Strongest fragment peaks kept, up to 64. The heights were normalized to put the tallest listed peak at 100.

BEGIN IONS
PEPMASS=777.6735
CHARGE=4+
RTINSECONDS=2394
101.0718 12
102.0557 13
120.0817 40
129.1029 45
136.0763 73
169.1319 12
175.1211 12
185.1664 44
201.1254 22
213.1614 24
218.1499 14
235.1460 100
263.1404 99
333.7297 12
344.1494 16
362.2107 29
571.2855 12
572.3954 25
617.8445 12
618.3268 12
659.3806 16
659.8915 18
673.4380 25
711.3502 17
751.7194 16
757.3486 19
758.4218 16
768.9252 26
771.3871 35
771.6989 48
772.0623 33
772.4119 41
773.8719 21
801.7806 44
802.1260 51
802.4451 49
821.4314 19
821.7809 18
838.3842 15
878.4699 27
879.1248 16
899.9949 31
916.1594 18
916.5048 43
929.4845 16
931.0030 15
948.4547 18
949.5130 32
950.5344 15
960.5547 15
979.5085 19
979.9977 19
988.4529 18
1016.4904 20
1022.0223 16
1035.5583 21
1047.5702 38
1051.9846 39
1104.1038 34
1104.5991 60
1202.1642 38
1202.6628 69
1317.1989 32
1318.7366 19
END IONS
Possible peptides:
1) VYVIDDPVLENFRTEPYAEAITGLVRK - 0.90
Modifications: none
Formula: C142H223N35O43
Monoisotopic mass: 3106.6339 Da
Mass error: +10.0 ppm
Explained intensity: 48%
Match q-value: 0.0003
Organism: Acididesulfobacillus acetoxydans
Neutral mass: 3106.665 Da
Residues whose order the peaks leave open: V1-Y2, P7-V8, E10-E15, P16-I21, G23-K27
Peaks accounted for: y5 at 572.3954; y6 at 673.4380; y12++ at 659.3806; y18++ at 1047.5702; y19++ at 1104.1038; y21++ at 1202.1642; y21+++ at 801.7806; y23++ at 1317.1989; y23+++ at 878.4699; y24+++ at 916.1594; b2 at 263.1404; b3 at 362.2107; y1-H2O at 129.1029; b13-NH3++ at 772.4119; a2 at 235.1460; internal IDD at 344.1494; immonium E at 102.0557; immonium F at 120.0817; immonium Y at 136.0763; y19++ M+1 at 1104.5991; y21++ M+1 at 1202.6628

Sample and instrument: Sample from Acididesulfobacillus acetoxydans. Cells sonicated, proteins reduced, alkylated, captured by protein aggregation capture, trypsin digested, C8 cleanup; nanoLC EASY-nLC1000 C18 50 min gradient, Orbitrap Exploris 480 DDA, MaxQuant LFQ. The sample: strain: DSM 29876; material: cells; medium: anoxic basal medium with glycerol and yeast extract; time: mid-exponential phase; treatment: nitrate as electron acceptor (20 mM nitrate). Cleaved with trypsin. Spectra from Orbitrap Exploris 480, fragmentation method HCD.